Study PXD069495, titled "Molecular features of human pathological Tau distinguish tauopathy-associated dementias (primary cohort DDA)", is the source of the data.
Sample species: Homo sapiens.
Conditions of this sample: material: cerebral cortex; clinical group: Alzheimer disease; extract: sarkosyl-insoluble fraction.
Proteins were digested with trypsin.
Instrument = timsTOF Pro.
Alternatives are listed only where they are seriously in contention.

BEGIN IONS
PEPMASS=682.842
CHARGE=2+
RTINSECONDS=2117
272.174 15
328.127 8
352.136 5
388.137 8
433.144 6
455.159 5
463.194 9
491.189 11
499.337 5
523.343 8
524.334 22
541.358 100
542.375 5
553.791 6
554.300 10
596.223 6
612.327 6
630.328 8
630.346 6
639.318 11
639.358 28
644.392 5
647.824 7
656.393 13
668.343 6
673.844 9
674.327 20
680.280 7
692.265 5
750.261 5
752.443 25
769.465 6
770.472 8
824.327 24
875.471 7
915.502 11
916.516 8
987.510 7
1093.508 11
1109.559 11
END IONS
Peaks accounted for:
  272.174 y2
  541.358 y4
  656.393 y5
  769.465 y6
  553.791 y8++
  639.318 y10++
  433.144 b4
  596.223 b5
  824.327 b7
  1093.508 b9
  523.343 y4-H2O
  524.334 y4-NH3
  639.358 y5-NH3
  752.443 y6-NH3
  915.502 y7-NH3
  630.328 y10-H2O++
  692.265 b6-NH3
  673.844 parent-H2O++
  674.327 parent-NH3++
Likeliest peptide: SGNC(+71.04)YLDIRPR 99%
PTMs: propionamide on C4
Elemental formula: C57H93N19O18S
Share of listed intensity explained: 69%
From protein: Fibrillin-1 (FBN1, P35555)
Residues: 1531-1541
Organism: Homo sapiens
Precursor neutral mass: 1363.669 Da